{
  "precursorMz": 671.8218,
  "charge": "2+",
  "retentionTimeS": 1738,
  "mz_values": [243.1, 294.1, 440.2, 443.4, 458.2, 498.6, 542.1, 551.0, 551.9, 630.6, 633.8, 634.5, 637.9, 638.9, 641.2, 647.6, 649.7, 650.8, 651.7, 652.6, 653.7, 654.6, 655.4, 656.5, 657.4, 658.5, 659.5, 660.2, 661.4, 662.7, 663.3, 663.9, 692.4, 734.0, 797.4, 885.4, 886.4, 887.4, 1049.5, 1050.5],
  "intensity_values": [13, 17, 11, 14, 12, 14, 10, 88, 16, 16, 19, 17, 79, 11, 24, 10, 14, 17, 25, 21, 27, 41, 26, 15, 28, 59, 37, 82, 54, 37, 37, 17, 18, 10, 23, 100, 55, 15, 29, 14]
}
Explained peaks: 243.1 b2; 294.1 y2; 440.2 b4-18; 443.4 y7(2+); 458.2 b4; 551.0 y9(2+); 662.7 parent-18(2+); 692.4 b6; 885.4 y7; 886.4 y7+i; 1049.5 b9; 1050.5 b9+i
Candidate peptides:
#1 LESQPHNNEFK | 0.90
Modified residues: none
Calculated monoisotopic mass: 1341.6313 Da
Explained intensity: 35%

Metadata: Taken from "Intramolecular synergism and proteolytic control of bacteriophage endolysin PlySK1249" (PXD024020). Organisms in this study: Streptococcus agalactiae FSL S3-026 and Streptococcus dysgalactiae subsp. equisimilis SK1249. Cleaved with trypsin. Fragment masses are of low resolution, good to about 0.5 m/z.